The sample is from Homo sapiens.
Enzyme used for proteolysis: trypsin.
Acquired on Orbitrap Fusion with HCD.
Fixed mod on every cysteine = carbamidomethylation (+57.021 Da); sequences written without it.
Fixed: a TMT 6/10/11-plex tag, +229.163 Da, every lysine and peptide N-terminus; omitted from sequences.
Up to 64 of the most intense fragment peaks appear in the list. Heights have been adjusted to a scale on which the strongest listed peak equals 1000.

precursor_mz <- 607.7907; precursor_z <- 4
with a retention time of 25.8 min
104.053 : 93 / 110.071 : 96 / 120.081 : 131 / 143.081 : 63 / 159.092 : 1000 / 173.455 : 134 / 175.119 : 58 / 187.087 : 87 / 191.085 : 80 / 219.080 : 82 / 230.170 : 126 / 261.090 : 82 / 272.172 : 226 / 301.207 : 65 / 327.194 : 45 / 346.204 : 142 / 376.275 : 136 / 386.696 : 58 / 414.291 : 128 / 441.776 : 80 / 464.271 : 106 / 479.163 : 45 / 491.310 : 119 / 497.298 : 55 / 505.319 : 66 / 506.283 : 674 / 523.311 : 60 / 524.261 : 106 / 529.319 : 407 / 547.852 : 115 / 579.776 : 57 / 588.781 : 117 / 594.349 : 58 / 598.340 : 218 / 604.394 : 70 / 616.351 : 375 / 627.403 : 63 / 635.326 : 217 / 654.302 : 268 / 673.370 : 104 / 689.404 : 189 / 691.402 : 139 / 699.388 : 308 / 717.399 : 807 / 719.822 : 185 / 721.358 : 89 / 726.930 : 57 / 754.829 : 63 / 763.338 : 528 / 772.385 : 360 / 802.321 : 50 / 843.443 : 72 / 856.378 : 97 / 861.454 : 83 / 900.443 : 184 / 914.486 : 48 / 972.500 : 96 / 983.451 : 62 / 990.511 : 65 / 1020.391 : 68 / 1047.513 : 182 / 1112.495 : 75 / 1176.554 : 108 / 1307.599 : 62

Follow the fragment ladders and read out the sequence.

The 4+ precursor at m/z 607.7907 corresponds to a neutral mass of 2427.134 Da.

From the C-terminus, the y series, with water plus one proton (19.018) as its origin:
y1 175.119: +156.101 = R
y2 272.172: +97.053 = P
y4 506.283: +234.111 = tentatively A + Y, or F + S, or H + P, order unknown
y5 635.326: +129.043 = E
y6 772.385: +137.059 = H
y7 900.443: +128.058 = Q
y8 1047.513: +147.070 = F
y9 1176.554: +129.041 = E
y10 1307.599: +131.045 = M
Remaining mass between the last y ion and MH+: 1120.54 = an open gap

Stepping through the b ions from the N-terminus, beginning from a proton (1.007):
b1 301.207: +300.200 = A with the terminal +229.16
b2 414.291: +113.084 = L/I
b3 529.319: +115.028 = D
b4 616.351: +87.032 = S
b5 717.399: +101.048 = T
b7 990.511: +273.112 = tentatively C(+57.02) + L/I, or S + W, order unknown

Between the cleavages of b 990.511 and y 1307.599, by the precursor mass: 131.04 = M

Result: ALDST{273.112}MMEFQHE{234.111}PR, incomplete where a mass is shown. Any L could be I.

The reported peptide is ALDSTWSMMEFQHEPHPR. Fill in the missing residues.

The gap of 273.112 is WS, calculated 273.111.
The gap of 234.111 is PH, calculated 234.112.
The whole peptide comes to 2427.130 Da, against 2427.134 measured.

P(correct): 0.99
Ions assigned: 104.053 immonium M, 110.071 immonium H, 120.081 immonium F, 159.092 immonium W, 175.119 y1, 191.085 int SM-CO, 219.080 int SM, 230.170 intact tag, 261.090 int ME, 272.172 y2, 301.207 b1, 386.696 y6 2+, 414.291 b2, 479.163 int SMME, 506.283 y4, 524.261 y8 2+, 529.319 b3, 579.776 y9-H2O 2+, 588.781 y9 2+, 598.340 b4-H2O, 616.351 b4, 635.326 y5, 654.302 y10 2+, 689.404 a5, 699.388 b5-H2O, 717.399 b5, 719.822 y11 2+, 754.829 y12-NH3 2+, 763.338 y12 2+, 772.385 y6, 856.378 y13 2+, 900.443 y7, 972.500 b7-H2O, 990.511 b7, 1047.513 y8, 1176.554 y9, 1307.599 y10